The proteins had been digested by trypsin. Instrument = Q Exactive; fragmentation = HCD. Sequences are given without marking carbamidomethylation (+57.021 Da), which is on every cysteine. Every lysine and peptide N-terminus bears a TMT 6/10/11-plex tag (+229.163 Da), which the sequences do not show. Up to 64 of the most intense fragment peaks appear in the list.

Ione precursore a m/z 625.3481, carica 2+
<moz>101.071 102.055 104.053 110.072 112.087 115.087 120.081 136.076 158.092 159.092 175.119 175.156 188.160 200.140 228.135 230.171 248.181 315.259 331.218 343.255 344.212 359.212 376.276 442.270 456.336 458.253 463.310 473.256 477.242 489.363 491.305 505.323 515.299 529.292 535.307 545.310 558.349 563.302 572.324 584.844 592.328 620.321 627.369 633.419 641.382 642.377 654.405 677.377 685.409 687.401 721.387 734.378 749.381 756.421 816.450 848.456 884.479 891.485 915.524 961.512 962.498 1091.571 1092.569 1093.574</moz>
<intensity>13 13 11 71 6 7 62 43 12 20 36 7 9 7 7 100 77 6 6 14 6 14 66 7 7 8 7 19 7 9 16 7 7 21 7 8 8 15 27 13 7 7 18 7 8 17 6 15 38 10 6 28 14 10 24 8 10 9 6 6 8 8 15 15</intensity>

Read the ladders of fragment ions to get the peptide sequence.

The 2+ precursor at m/z 625.3481 corresponds to a neutral mass of 1248.682 Da.

y ladder, starting at 19.018 for water plus a proton, read from the C-terminus:
y1 175.119: +156.101 = R
y(n) 687.401: +512.282 = an open gap
y(n) 891.485: +204.084 = a gap consistent with F + G
Subtracting the last y ion from MH+: 358.20 = E with the terminal +229.16

b series, N-terminal residue first, counted from a proton (1.007):
b1 359.212: +358.205 = E with the terminal +229.16
b3 563.302: +204.090 = a gap consistent with F + G
b4 749.381: +186.079 = W
b5 848.456: +99.075 = V
b6 962.498: +114.042 = N
MH+ - H2O - last b ion: 269.18 = a gap consistent with L/I + R

b 962.498 plus y 175.119 differs from the neutral mass plus two protons by 113.08 = L/I

The steps fix E{204.090}WVNLR, where a mass stands for residues that they leave open. L stands for leucine or isoleucine, which have the same mass.

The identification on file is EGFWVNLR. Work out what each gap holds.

204.090: GF, 204.090 by calculation
Calculated mass 1248.682 Da; observed 1248.682 Da.

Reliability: very high
Ion assignments: 175.119: y1, 687.401: y5, 891.485: y7, 359.212: b1, 563.302: b3, 749.381: b4, 848.456: b5, 962.498: b6, 158.092: y1-NH3, 331.218: a1, 535.307: a3, 721.387: a4, 102.055: imm. E, 112.087: imm. R-NH3, 120.081: imm. F, 159.092: imm. W, 230.171: cleaved tag